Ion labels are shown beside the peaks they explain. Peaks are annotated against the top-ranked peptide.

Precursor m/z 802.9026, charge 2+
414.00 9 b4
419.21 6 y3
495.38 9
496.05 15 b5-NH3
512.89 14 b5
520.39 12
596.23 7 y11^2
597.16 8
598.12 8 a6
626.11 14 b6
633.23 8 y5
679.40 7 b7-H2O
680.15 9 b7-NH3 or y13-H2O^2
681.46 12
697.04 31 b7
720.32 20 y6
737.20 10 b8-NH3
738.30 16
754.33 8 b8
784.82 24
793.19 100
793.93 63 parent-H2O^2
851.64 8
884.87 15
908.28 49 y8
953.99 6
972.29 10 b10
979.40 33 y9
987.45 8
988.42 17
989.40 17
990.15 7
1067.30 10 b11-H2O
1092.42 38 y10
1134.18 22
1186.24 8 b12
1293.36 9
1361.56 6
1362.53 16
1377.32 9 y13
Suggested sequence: QVDAVIAGMSITDER
ID confidence: 99%
Formula: C66H113N19O25S
Theoretical neutral mass: 1603.7876 Da
Intensity explained: 56%
Bond coverage: 9 of 14
Source protein: Amino acid ABC transporter substrate-binding protein (PAAT family) /amino acid ABC transporter membrane protein (PAAT family) (C8U37_12315, A0A2T5IBW2)
Residues: 331-345
Taxon: Trichococcus patagoniensis
Order not fixed by the main ion series: Q1-V2, D3-A4, I11-T12, D13-R15

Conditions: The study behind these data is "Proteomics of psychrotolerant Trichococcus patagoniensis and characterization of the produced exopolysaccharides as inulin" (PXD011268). Sample species: Trichococcus patagoniensis. Sample details: strain: DSM 18806T; material: cells; treatment: growth at 0 °C; extract: French press lysate, in-gel tryptic digest; fraction: gel slice b. The peptides come from proteins digested with trypsin. Fragmentation: CID; instrument: LTQ Orbitrap. Fragment masses are of low resolution, good to about 0.5 m/z.